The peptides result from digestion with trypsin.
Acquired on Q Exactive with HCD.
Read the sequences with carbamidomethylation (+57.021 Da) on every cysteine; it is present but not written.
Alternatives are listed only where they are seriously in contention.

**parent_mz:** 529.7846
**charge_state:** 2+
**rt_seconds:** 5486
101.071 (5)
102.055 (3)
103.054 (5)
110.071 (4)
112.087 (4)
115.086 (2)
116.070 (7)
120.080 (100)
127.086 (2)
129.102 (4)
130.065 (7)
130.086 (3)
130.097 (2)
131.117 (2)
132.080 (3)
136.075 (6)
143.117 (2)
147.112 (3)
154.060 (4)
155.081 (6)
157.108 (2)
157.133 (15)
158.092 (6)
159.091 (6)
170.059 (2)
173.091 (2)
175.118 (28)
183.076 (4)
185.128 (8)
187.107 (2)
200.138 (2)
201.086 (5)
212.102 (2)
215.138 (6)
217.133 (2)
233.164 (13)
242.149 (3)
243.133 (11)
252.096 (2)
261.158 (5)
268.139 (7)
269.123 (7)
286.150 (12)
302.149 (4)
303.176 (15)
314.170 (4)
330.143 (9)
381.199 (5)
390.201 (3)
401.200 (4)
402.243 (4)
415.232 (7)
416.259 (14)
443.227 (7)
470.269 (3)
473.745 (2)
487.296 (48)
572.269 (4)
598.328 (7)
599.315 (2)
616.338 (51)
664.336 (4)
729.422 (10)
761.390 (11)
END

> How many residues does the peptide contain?
9 residues.

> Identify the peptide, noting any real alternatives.
1. [Gln->pyro-Glu]-QAFLEAIQR - firm, 99%

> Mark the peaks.
imm Q (101.071), imm E (102.055), imm R-NH3 (112.087), imm F (120.080), a2+ (155.081), y1-H2O+ (157.108), int. AI-CO (157.133), y1-NH3+ (158.092), int. EA-CO (173.091), y1+ (175.118), b2+ (183.076), int. AI (185.128), int. EA (201.086), int. LE-CO (215.138), int. FL-CO (233.164), int. IQ (242.149), int. LE (243.133), int. FL (261.158), y2-NH3+ (286.150), a3+ (302.149), y2+ (303.176), int. LEA (314.170), b3+ (330.143), int. FLE (390.201), a4+ (415.232), y3+ (416.259), b4+ (443.227), y4-NH3+ (470.269), y4+ (487.296), b5+ (572.269), y5-H2O+ (598.328), y5-NH3+ (599.315), y5+ (616.338), y6+ (729.422)